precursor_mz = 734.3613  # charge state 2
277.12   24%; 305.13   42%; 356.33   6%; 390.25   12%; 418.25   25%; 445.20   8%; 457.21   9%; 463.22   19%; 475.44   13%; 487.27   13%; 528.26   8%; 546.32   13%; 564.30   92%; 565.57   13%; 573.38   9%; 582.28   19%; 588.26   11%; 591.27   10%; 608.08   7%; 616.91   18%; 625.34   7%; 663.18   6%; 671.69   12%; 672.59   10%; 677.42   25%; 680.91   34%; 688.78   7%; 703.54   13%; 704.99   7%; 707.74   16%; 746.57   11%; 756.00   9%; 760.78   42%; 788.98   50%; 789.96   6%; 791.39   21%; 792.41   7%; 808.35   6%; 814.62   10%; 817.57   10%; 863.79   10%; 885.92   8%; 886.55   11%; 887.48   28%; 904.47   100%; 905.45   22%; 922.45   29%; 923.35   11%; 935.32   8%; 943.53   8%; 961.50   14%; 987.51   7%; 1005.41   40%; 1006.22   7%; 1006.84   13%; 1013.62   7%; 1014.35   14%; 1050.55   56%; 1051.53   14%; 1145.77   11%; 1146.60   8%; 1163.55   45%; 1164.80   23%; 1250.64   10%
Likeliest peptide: (+42.01)-DFIKNMITGTSQA - leaning
Fragment ions: y5 = 463.22; y6 = 564.30; y7 = 677.42; y8 = 808.35; y9 = 922.45; y10 = 1050.55; b3 = 418.25; b4 = 546.32; b6 = 791.39; b7 = 904.47; b8 = 1005.41; b11 = 1250.64; y5-H2O = 445.20; b4-H2O = 528.26; b7-H2O = 886.55; b7-NH3 = 887.48; b8-H2O = 987.51; a2 = 277.12; a3 = 390.25; y3 or b2 = 305.13; y11++ or b10++ = 582.28; y11 or b10 = 1163.55; b6 13C = 792.41; y9 13C = 923.35; b8 13C = 1006.22; y10 13C = 1051.53

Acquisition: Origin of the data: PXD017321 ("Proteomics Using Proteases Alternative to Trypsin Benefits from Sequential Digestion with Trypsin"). Sample from Schizosaccharomyces pombe OY26. Sample details: strain: oy26; material: whole cell lysate; extract: in-gel digest with AspN. Protein cleavage by Asp-N. These are CID spectra acquired on LTQ Orbitrap Elite. Fragment m/z values are accurate only to about 0.5.